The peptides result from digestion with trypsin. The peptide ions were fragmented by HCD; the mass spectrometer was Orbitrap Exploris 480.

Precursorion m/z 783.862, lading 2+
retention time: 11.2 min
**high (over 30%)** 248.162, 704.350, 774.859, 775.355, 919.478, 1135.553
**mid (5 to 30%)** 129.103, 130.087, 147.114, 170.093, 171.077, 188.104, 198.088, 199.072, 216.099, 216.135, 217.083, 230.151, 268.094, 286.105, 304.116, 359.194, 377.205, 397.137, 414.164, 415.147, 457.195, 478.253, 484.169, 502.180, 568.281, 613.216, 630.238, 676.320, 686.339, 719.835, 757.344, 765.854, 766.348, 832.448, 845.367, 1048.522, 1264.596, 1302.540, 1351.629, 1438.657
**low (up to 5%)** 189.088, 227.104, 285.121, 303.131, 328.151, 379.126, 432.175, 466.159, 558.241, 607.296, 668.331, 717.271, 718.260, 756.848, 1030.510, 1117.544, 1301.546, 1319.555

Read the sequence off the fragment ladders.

The precursor at m/z 783.862, charge 2+, has a neutral mass of 1565.709 Da.

y fragments, read from the C-terminus, starting with one water and one proton (19.018):
y1 147.114: +128.096 = K
y2 248.162: +101.048 = T
y3 377.205: +129.043 = E
y4 478.253: +101.048 = T
y5 607.296: +129.043 = E
y6 704.350: +97.054 = P
y7 832.448: +128.098 = K
y8 919.478: +87.030 = S
y9 1048.522: +129.044 = E
y10 1135.553: +87.031 = S
y11 1264.596: +129.043 = E
y12 1351.629: +87.033 = S
y13 1438.657: +87.028 = S
Delta (MH+ - last y): 128.06 = Q

b series, N-terminal residue first, counted from a proton (1.007):
b2 216.099: +215.092 = a mass that would fit N + T, or Q + S
b3 303.131: +87.032 = S
b4 432.175: +129.044 = E
b(n) 1319.555: +887.380 = an open gap
Subtract the last b ion from the whole peptide (MH+, less water): 229.15 = a mass that would fit K + T

Peptide matched to the spectrum: QSSESESKPETETK, computed mass 1565.706 Da.

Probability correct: 99%
Peak identities: y1 +K 147.114 | y2 +T 248.162 | y3 +E 377.205 | y4 +T 478.253 | y5 +E 607.296 | y6 +P 704.350 | y7 +K 832.448 | y8 +S 919.478 | y9 +E 1048.522 | y10 +S 1135.553 | y10(2+) 568.281 | y11 +E 1264.596 | y12 +S 1351.629 | y12(2+) 676.320 | y13 +S 1438.657 | y13(2+) 719.835 | b2 +QS 216.099 | b3 +S 303.131 | b4 +E 432.175 | b12 1319.555 | y1-18 129.103 | y1-17 130.087 | y2-18 230.151 | y3-18 359.194 | y6-18 686.339 | y9-18 1030.510 | y10-18 1117.544 | b2-18 198.088 | b2-17 199.072 | b3-18 285.121 | b3-17 286.105 | b4-18 414.164 | b4-17 415.147 | b5-17 502.180 | b6-18 630.238 | b7-18 717.271 | b7-17 718.260 | b8-18 845.367 | b12-18 1301.546 | b12-17 1302.540 | a2 188.104 | precursor-18(2+) 774.859 | precursor-17(2+) 775.355 | SE-28 internal 189.088 | SK internal 216.135 | SE internal 217.083 | PE internal 227.104 | SSE internal 304.116 | PET internal 328.151 | PETE internal 457.195 | PETET internal 558.241